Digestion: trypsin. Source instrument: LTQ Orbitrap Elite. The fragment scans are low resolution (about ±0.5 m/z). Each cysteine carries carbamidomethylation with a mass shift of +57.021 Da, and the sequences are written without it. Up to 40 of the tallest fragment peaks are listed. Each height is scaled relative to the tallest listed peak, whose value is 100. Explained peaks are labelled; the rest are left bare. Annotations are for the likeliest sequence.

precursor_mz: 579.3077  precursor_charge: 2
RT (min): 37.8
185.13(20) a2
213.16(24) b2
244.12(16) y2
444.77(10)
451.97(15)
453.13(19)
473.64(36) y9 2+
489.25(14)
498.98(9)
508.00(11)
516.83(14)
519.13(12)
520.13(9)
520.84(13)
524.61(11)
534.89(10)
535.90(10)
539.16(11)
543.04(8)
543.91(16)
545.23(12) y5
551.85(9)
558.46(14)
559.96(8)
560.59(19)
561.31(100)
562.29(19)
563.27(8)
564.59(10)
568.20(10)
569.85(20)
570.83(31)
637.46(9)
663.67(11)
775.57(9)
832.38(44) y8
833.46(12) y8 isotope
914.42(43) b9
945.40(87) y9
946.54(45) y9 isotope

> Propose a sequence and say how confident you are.
IVLGDDVSDPK (prob. 99%)

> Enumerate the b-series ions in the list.
b2 and b9.

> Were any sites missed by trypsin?
There are none.